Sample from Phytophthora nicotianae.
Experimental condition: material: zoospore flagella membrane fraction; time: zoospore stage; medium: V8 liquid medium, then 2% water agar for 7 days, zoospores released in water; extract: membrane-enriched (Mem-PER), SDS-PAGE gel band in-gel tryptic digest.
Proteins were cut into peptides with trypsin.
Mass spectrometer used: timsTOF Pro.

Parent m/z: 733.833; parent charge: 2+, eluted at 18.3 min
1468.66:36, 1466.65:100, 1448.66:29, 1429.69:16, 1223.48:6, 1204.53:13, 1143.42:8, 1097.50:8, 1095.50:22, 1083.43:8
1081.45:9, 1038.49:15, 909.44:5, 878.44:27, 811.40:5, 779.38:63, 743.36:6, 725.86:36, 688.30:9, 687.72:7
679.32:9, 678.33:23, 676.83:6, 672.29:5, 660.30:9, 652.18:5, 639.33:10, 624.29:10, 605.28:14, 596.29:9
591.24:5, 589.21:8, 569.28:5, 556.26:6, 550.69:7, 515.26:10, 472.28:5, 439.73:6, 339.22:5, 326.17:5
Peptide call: EELGC[Carbamidomethyl]VTYEPNR (very high)
Mods: carbamidomethylation on C5; Intensity explained: 30%; Cleavages seen: 6 of 11; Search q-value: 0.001; Order not fixed by the main ion series: E1-L3, G4-C5, P10-R12
Ion assignments: 439.73 -> y7++, 515.26 -> y4, 660.30 -> y11-H2O++, 678.33 -> y5, 688.30 -> b6, 779.38 -> y6, 878.44 -> y7, 1081.45 -> b9, 1095.50 -> y9